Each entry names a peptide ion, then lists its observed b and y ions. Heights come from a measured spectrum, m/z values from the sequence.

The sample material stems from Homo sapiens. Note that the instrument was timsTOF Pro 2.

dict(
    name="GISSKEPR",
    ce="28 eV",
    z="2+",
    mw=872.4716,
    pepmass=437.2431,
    peakList=[(272.172, 39.1, "y2"), (401.214, 17.7, "y3"), (473.272, 10.0, "b5"), (529.309, 20.7, "y4"), (602.314, 9.4, "b6"), (616.341, 57.4, "y5"), (703.373, 100.0, "y6")]
)

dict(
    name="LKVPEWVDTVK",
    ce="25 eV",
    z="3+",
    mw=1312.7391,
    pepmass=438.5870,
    peakList=[(281.166, 29.6, "y5(2+)"), (341.255, 62.5, "b3"), (347.229, 44.1, "y3"), (462.256, 38.2, "y4"), (561.324, 100.0, "y5"), (567.350, 33.5, "b5"), (600.835, 55.3, "y10(2+)"), (747.404, 37.5, "y6"), (753.429, 29.6, "b6"), (876.446, 13.8, "y7"), (973.499, 7.2, "y8")]
)

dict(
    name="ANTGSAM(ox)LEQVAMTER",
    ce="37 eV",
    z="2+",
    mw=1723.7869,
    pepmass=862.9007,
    peakList=[(287.135, 87.6, "b3"), (405.209, 46.1, "y3"), (502.226, 52.8, "b6"), (536.250, 12.4, "y4"), (607.287, 28.1, "y5"), (649.261, 54.0, "b7"), (706.355, 68.6, "y6"), (762.345, 100.0, "b8"), (834.414, 66.3, "y7"), (891.388, 42.7, "b9"), (963.456, 88.8, "y8"), (1076.541, 33.7, "y9"), (1118.515, 52.8, "b11"), (1438.667, 40.5, "y13")]
)

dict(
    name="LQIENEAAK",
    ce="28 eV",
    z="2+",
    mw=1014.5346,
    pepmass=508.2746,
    peakList=[(242.150, 12.7, "b2"), (289.187, 1.6, "y3"), (355.234, 11.9, "b3"), (418.230, 10.4, "y4"), (532.273, 23.8, "y5"), (598.320, 6.8, "b5"), (661.315, 27.7, "y6"), (727.362, 3.8, "b6"), (774.399, 100.0, "y7"), (798.399, 4.8, "b7"), (869.436, 5.4, "b8"), (902.458, 9.4, "y8")]
)

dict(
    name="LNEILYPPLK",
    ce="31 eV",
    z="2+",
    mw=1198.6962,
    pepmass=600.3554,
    peakList=[(228.134, 42.2, "b2"), (357.177, 100.0, "b3"), (357.250, 24.5, "y3"), (454.302, 66.2, "y4"), (470.261, 72.6, "b4"), (583.345, 32.8, "b5"), (617.366, 80.9, "y5"), (730.450, 60.8, "y6"), (746.408, 25.0, "b6"), (843.461, 11.3, "b7"), (843.534, 41.2, "y7"), (940.514, 4.9, "b8"), (972.576, 41.7, "y8"), (1086.619, 25.0, "y9")]
)